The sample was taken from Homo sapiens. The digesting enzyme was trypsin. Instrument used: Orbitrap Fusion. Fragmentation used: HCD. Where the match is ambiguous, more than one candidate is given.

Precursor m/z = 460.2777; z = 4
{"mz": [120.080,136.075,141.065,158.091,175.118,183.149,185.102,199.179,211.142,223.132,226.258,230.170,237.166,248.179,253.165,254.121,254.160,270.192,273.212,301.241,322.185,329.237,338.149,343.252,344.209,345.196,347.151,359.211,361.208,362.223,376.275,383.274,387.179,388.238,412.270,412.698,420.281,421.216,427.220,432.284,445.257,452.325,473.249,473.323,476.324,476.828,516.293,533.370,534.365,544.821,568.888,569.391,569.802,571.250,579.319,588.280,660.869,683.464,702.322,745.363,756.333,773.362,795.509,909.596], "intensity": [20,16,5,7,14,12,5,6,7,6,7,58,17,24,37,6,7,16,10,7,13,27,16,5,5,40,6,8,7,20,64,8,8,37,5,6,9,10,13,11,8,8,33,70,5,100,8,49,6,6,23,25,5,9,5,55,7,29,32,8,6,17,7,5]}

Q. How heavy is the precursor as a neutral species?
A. The value is 1837.082 Da, the product of (m/z − 1.00728) and 4.

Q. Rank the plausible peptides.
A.
1. (tmt)-DQDNAIIRPLPK(tmt): 99%

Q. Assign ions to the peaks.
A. y_1 376.275 | y_2 473.323 | y_2++ 237.166 | y_4 683.464 | y_5++ 420.281 | y_6++ 476.828 | y_7++ 533.370 | y_8++ 568.888 | b_1 345.196 | b_2 473.249 | b_3 588.280 | b_4 702.322 | b_5 773.362 | b_3-NH3 571.250 | b_5-NH3 756.333 | b_8-NH3++ 569.802 | a_2 445.257 | a_5 745.363 | PL-CO internal 183.149 | PL internal 211.142 | RP internal 254.160 | IR internal 270.192 | IIR internal 383.274 | intact tag 230.170 | y_8++ iso1 569.391

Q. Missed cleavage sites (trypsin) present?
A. There are none.